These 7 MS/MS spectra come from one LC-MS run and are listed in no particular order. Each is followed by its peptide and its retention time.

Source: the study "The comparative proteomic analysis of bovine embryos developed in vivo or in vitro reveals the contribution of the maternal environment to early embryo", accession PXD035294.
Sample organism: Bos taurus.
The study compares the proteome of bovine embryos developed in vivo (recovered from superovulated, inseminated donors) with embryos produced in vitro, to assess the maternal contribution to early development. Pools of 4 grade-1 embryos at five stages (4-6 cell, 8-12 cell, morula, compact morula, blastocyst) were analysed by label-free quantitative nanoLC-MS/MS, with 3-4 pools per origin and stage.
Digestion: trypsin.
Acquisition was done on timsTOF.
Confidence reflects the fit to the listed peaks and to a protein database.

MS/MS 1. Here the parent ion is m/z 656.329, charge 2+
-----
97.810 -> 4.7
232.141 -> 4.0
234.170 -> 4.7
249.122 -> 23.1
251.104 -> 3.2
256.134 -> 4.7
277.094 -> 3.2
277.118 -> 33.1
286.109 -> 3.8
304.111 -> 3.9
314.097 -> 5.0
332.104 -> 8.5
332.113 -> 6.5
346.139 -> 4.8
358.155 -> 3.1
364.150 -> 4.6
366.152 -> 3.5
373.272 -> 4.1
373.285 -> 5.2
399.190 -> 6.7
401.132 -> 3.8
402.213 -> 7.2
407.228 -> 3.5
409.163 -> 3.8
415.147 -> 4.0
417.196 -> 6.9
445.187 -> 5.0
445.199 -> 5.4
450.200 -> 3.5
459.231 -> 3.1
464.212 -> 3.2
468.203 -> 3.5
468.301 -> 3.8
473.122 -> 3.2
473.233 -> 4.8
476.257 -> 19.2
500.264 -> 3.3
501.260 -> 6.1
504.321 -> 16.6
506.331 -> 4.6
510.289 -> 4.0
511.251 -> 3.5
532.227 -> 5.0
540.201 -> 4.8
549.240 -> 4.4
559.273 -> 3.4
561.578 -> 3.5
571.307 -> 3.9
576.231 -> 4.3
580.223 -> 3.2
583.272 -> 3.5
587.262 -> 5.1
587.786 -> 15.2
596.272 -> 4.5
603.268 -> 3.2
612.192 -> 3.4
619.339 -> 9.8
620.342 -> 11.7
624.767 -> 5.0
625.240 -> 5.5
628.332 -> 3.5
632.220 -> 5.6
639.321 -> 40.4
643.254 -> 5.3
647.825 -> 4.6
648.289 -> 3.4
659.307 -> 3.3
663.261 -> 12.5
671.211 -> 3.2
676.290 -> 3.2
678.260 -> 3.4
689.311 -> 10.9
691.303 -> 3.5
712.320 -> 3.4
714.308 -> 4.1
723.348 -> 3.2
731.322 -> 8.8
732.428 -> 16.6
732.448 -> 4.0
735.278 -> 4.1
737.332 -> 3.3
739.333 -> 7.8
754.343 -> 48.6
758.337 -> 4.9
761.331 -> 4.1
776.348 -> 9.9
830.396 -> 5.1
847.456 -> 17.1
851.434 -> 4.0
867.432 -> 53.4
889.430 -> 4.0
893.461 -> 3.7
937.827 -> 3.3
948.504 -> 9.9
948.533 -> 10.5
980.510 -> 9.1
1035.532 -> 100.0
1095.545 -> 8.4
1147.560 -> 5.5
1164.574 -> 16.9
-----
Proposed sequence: FESTDLDMLIK (0.99)
Peaks accounted for:
y3: 373.285
y4: 504.321
y5: 619.339
y6: 732.428
y7: 847.456
y8: 948.504
y9: 1035.532
y10: 1164.574
b2: 277.118
b3: 364.150
b5: 580.223
y10-NH3: 1147.560
b3-H2O: 346.139
a2: 249.122
int. STD: 304.111
int. STDL: 417.196
Another precursor seems to contribute: SEDLLDYGPFR, 2+, precursor 656.31. Ions: y4 476.257, y5 639.321, y7 867.432, y8 980.510, y9 1095.545
Recorded at 72.3 min

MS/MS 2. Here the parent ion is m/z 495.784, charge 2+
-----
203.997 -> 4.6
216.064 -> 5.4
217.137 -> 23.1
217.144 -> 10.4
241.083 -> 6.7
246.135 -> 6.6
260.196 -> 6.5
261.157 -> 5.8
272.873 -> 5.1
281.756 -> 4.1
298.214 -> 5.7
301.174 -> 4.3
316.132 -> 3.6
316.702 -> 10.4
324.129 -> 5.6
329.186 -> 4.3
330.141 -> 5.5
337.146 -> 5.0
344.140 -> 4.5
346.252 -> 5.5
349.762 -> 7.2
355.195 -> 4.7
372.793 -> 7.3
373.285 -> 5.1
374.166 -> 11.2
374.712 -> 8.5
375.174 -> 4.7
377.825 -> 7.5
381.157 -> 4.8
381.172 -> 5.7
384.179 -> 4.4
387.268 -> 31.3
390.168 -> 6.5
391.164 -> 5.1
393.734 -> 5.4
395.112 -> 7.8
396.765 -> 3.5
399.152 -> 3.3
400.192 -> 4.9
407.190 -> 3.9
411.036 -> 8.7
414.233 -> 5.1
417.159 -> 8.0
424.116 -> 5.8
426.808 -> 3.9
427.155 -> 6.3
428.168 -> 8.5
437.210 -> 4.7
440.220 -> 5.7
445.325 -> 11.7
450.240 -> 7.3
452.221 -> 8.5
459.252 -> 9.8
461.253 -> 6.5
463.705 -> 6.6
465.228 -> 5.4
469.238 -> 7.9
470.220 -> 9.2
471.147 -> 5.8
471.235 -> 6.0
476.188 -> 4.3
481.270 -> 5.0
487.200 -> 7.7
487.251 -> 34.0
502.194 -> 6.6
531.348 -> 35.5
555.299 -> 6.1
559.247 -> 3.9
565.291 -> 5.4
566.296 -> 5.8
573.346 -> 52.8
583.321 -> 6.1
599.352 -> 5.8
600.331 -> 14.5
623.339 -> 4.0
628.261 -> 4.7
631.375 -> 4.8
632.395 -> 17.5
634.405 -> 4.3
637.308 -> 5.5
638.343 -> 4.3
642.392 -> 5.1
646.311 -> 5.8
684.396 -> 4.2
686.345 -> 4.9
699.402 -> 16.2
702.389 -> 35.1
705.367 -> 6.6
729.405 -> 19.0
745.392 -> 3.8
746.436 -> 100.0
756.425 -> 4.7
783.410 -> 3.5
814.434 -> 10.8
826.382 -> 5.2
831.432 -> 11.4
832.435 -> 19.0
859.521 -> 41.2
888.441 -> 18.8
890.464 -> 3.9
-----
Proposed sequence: MLNTSALLK (0.99)
Peaks accounted for:
y2: 260.196
y5: 531.348
y6: 632.395
y6(2+): 316.702
y7: 746.436
y8: 859.521
y7-NH3: 729.405
a2: 217.137
int. ALL: 298.214
int. NTSA: 374.166
Recorded at 46.4 min

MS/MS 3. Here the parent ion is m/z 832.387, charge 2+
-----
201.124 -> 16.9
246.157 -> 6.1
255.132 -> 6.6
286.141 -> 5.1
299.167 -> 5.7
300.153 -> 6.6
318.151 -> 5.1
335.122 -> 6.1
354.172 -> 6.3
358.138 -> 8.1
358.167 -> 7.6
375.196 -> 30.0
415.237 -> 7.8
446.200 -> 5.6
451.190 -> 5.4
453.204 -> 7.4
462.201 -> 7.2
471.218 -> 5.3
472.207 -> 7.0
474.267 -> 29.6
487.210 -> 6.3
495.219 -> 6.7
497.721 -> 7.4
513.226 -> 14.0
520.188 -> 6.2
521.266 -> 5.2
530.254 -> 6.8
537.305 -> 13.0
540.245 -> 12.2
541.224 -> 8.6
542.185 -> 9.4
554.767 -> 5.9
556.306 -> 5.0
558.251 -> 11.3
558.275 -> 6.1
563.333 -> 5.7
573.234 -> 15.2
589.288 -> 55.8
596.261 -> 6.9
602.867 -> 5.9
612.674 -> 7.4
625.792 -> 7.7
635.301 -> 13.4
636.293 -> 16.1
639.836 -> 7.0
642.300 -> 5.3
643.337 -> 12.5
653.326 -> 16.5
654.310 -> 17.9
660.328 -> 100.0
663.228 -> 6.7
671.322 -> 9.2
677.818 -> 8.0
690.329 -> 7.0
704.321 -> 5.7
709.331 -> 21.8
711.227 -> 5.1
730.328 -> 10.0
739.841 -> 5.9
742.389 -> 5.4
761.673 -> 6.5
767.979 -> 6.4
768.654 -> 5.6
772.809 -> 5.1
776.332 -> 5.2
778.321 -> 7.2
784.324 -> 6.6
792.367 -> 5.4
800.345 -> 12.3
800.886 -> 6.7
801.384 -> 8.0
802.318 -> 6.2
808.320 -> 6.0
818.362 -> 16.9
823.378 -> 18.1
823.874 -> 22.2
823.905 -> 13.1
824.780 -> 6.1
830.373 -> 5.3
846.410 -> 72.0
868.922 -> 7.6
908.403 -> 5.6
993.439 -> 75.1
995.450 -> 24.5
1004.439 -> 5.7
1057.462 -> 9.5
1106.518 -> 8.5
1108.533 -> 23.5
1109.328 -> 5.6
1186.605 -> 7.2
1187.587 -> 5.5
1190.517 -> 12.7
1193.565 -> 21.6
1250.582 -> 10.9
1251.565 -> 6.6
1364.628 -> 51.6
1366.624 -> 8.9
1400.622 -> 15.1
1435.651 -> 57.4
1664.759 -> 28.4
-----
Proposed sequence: DLANGSIM(+15.99)WADVEAR (0.99)
Peaks accounted for:
y2: 246.157
y3: 375.196
y4: 474.267
y5: 589.288
y6: 660.328
y7: 846.410
y8: 993.439
y9: 1106.518
y10: 1193.565
y11: 1250.582
y11(2+): 625.792
y12: 1364.628
y13: 1435.651
b3: 300.153
b5: 471.218
b6: 558.251
b8: 818.362
b9: 1004.439
b11: 1190.517
y3-NH3: 358.167
y13-H2O(2+): 709.331
b5-H2O: 453.204
b6-H2O: 540.245
b6-NH3: 541.224
b7-H2O: 653.326
b7-NH3: 654.310
b8-H2O: 800.345
b10-H2O: 1057.462
b13-H2O: 1400.622
a2: 201.124
a6: 530.254
prec-H2O(2+): 823.378
prec-NH3(2+): 823.874
int. ADV: 286.141
Recorded at 67.5 min

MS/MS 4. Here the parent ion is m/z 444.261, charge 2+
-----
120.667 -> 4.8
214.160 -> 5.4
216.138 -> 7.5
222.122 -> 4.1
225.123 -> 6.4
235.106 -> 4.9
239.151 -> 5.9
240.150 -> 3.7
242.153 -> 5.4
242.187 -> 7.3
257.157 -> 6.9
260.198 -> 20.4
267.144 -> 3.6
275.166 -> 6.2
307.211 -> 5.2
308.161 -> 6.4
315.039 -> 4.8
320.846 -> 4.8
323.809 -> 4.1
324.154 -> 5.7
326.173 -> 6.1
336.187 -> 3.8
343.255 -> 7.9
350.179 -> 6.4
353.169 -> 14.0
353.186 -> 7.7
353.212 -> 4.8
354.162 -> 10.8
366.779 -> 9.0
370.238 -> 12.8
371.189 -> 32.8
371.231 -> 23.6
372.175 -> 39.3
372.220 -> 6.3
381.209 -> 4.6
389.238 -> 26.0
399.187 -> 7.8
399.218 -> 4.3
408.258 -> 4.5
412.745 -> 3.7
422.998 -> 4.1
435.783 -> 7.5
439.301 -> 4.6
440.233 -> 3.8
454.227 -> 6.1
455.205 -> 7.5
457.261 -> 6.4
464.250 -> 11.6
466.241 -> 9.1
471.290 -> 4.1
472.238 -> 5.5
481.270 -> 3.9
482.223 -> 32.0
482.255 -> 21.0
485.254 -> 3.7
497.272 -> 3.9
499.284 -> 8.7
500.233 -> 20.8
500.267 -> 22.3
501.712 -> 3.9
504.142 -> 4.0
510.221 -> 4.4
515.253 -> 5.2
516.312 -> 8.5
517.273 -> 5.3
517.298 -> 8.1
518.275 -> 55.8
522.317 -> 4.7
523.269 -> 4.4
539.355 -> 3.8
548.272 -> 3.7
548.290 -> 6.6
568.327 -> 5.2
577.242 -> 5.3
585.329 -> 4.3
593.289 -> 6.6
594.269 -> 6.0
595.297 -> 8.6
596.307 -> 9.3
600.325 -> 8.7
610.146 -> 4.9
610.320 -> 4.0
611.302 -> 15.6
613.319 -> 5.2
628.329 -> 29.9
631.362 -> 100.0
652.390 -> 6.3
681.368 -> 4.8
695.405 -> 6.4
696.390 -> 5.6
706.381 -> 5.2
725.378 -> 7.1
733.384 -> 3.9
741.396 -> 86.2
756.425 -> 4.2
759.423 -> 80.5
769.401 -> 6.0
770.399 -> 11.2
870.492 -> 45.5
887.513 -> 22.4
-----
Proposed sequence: KQIEELK (0.95)
Peaks accounted for:
y2: 260.198
y3: 389.238
y4: 518.275
y5: 631.362
y6: 759.423
b2: 257.157
b3: 370.238
b4: 499.284
b5: 628.329
b6: 741.396
y2-H2O: 242.187
y3-H2O: 371.231
y3-NH3: 372.220
y4-H2O: 500.267
b2-H2O: 239.151
b3-NH3: 353.212
b4-H2O: 481.270
b4-NH3: 482.255
b5-H2O: 610.320
b5-NH3: 611.302
a4: 471.290
prec: 887.513
int. IEE-H2O: 354.162
int. QIE: 371.189
int. IEE: 372.175
int. QIEE: 500.233
Recorded at 2.1 min

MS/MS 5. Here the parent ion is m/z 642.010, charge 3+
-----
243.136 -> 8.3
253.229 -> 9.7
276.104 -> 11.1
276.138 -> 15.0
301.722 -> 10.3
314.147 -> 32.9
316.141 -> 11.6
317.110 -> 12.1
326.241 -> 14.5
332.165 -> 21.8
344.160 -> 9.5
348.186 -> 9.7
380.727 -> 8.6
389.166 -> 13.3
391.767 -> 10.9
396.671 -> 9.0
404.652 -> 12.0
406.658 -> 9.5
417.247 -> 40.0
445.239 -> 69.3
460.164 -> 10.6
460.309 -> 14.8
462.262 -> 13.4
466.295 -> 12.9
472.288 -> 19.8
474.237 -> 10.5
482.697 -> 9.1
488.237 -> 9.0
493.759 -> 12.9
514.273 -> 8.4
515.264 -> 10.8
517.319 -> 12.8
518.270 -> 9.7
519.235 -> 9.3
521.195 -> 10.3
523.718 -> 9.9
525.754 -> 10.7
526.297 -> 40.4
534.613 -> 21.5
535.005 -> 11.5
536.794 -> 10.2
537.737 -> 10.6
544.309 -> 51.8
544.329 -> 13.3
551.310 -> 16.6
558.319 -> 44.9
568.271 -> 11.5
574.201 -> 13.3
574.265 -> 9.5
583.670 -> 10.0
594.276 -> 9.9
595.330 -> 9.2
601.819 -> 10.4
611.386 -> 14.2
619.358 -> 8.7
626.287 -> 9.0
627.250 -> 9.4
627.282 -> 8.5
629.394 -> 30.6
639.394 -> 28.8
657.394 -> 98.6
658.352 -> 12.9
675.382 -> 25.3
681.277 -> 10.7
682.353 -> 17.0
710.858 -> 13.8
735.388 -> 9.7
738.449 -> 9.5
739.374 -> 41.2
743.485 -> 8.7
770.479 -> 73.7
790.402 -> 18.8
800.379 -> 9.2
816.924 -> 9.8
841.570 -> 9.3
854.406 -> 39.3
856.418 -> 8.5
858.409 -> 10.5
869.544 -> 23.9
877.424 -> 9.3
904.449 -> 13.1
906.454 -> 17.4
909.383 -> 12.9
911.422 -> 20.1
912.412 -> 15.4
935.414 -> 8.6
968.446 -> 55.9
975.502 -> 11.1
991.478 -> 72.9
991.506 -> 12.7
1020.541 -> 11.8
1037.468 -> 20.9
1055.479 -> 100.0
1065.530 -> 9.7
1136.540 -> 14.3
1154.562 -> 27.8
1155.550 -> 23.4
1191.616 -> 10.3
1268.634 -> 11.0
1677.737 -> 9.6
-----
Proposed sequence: VILPSFLVSGGDGFQM(+15.99)IK (0.99)
Peaks accounted for:
y5: 682.353
y6: 739.374
y7: 854.406
y8: 911.422
y9: 968.446
y10: 1055.479
y11: 1154.562
b3: 326.241
b6: 657.394
b7: 770.479
b8: 869.544
y4-NH3: 518.270
y6-CH4SO: 675.382
y7-CH4SO: 790.402
y10-CH4SO: 991.478
y10-H2O: 1037.468
y10-H2O(2+): 519.235
y11-H2O: 1136.540
y17-NH3(2+): 904.449
b6-H2O: 639.394
int. SGGD: 317.110
int. LPSF: 445.239
int. PSFLV: 544.309
Recorded at 88.2 min

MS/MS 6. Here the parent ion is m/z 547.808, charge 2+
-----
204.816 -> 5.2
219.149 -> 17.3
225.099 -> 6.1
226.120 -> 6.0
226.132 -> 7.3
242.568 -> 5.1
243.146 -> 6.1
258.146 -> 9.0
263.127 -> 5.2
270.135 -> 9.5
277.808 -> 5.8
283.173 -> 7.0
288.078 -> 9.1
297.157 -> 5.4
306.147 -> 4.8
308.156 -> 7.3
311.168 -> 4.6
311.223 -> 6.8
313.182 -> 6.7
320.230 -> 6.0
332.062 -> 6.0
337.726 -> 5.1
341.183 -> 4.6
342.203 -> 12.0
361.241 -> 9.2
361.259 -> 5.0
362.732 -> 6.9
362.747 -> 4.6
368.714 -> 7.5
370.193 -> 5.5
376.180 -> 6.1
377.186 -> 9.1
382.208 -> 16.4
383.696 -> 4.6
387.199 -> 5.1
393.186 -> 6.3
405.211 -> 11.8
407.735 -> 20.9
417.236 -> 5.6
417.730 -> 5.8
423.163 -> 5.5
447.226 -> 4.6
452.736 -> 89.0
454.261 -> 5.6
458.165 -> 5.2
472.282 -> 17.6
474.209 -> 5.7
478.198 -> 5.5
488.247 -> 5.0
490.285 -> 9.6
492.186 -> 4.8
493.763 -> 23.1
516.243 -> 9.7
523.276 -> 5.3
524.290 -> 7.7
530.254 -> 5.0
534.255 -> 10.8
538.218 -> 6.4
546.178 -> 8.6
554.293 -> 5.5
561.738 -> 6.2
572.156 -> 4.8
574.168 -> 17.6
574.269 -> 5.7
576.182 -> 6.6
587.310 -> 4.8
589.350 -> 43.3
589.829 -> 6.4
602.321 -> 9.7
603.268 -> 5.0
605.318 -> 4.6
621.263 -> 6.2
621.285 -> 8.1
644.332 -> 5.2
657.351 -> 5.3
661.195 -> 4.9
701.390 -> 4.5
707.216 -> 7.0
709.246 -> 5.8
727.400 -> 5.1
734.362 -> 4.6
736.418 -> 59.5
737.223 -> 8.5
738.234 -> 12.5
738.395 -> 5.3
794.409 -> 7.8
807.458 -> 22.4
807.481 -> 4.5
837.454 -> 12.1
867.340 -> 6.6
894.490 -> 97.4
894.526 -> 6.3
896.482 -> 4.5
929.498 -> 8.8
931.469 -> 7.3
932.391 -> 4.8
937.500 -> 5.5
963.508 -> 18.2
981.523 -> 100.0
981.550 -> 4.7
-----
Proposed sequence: LSSAFVELTK (0.99)
Peaks accounted for:
y3: 361.241
y4: 490.285
y5: 589.350
y6: 736.418
y6(2+): 368.714
y7: 807.458
y8: 894.490
y9: 981.523
b6: 605.318
b7: 734.362
y4-H2O: 472.282
y9-H2O: 963.508
b4-H2O: 341.183
b5-H2O: 488.247
b6-H2O: 587.310
int. VEL: 342.203
int. SAFV: 405.211
Recorded at 50.3 min

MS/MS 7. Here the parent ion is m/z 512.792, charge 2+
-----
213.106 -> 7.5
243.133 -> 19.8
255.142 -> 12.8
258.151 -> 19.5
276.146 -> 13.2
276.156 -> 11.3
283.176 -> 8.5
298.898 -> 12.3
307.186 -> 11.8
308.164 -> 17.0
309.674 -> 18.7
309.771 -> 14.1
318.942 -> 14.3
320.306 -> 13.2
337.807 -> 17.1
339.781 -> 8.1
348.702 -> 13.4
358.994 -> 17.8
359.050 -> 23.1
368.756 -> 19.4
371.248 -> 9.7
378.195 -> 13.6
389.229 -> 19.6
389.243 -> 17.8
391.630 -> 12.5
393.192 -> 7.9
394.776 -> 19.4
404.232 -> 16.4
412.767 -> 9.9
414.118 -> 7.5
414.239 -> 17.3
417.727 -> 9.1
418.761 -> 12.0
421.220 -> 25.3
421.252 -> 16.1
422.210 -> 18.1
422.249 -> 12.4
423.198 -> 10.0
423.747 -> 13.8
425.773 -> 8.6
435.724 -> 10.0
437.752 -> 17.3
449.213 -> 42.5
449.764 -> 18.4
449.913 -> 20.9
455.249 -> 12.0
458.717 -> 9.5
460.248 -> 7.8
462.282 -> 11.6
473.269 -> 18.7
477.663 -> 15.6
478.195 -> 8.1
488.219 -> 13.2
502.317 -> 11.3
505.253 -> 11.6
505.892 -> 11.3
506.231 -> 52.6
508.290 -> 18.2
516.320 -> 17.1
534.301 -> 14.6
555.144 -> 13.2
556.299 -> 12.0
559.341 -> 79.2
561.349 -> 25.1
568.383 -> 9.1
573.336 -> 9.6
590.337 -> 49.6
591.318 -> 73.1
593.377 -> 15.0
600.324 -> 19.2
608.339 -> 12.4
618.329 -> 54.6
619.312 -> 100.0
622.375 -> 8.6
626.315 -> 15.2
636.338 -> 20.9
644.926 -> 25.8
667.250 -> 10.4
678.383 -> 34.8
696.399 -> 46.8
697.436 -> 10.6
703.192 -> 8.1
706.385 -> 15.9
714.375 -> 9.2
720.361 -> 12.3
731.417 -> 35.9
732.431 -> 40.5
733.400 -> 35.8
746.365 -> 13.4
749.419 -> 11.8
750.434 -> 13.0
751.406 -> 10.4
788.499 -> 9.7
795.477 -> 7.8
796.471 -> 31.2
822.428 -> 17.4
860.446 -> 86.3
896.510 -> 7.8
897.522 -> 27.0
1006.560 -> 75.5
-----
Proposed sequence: QTVHGILEK (0.99)
Peaks accounted for:
y2: 276.156
y3: 389.243
y4: 502.317
y5: 559.341
y6: 696.399
y6(2+): 348.702
y7: 795.477
y8: 896.510
b6: 636.338
b7: 749.419
y6-H2O: 678.383
y7-H2O(2+): 389.229
b4-NH3: 449.213
b5-H2O: 505.253
b5-NH3: 506.231
b6-H2O: 618.329
b6-NH3: 619.312
b6-H2O(2+): 309.674
b7-H2O: 731.417
b8-H2O: 860.446
int. HGIL: 421.252
Recorded at 12.4 min